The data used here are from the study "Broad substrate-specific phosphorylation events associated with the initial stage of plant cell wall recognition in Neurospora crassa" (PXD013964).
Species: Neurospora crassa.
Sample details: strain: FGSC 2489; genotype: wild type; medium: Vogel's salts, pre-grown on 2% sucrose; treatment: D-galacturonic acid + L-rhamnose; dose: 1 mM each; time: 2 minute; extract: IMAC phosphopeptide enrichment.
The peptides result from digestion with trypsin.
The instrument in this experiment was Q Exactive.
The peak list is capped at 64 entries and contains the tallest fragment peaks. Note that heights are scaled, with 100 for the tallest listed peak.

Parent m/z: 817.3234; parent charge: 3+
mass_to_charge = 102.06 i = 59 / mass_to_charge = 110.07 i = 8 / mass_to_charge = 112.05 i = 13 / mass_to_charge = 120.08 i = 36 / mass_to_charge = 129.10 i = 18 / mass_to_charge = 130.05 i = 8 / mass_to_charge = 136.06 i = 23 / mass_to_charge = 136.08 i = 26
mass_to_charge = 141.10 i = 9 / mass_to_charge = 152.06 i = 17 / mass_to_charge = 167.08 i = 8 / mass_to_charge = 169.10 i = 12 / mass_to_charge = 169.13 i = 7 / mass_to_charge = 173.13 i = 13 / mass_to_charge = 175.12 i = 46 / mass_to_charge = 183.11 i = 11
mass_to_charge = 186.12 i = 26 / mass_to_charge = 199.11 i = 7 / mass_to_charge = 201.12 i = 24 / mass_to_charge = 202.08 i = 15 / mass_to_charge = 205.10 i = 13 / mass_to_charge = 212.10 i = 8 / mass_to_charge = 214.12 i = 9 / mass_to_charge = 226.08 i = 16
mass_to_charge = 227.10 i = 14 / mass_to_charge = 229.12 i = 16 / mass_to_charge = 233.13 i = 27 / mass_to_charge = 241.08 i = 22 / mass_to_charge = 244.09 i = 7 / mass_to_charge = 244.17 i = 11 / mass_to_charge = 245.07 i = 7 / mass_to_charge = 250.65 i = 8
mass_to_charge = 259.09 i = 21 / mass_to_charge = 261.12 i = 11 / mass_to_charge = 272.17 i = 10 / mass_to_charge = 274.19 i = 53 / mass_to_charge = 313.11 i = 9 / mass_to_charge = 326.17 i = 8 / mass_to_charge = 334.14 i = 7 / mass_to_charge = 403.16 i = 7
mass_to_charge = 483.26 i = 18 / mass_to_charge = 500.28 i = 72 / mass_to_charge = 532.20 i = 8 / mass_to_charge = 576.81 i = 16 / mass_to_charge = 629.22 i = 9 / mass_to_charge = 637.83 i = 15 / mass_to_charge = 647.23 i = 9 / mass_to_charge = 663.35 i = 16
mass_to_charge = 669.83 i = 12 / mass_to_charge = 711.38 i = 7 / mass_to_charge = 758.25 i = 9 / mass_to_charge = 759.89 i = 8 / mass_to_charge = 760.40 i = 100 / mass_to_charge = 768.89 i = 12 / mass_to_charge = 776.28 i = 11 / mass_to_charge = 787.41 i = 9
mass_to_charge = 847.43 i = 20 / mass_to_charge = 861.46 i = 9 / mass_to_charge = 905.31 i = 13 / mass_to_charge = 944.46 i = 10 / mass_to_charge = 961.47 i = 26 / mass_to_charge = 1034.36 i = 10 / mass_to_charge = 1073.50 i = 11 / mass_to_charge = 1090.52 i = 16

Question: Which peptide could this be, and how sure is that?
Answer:
* FGES(+79.97)EDEEEEVENSPYPEVR | 99%

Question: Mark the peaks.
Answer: 175.12 is y1, 274.19 is y2, 500.28 is y4, 250.65 is y4++, 663.35 is y5, 760.40 is y6, 847.43 is y7, 961.47 is y8, 1090.52 is y9, 205.10 is b2, 334.14 is b3, 483.26 is y4-NH3, 944.46 is y8-NH3, 1073.50 is y9-NH3, 403.16 is b4-H3PO4, 532.20 is b5-H3PO4, 647.23 is b6-H3PO4, 776.28 is b7-H3PO4, 905.31 is b8-H3PO4, 1034.36 is b9-H3PO4, 199.11 is internal PE-CO, 201.12 is internal EV-CO, 202.08 is internal NS, 226.08 is internal EN-H2O, 227.10 is internal PE, 229.12 is internal EV, 233.13 is internal PY-CO, 241.08 is internal EE-H2O, 244.09 is internal EN, 245.07 is internal ED, 259.09 is internal EE, 261.12 is internal PY, 326.17 is internal PEV, 102.06 is Imm-E, 120.08 is Imm-F, 136.08 is Imm-Y

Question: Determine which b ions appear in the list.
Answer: b2 and b3.

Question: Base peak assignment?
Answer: The peak at m/z 760.40 is assigned to y6, which represents the last 6 residues (PYPEVR), charge 1+.

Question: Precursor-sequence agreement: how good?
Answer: m/z calculated: 817.3234. Resulting error: +0.1 ppm.

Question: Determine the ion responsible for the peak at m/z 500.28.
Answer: m/z 500.28 = y4; the last 4 residues (PEVR), charge 1+.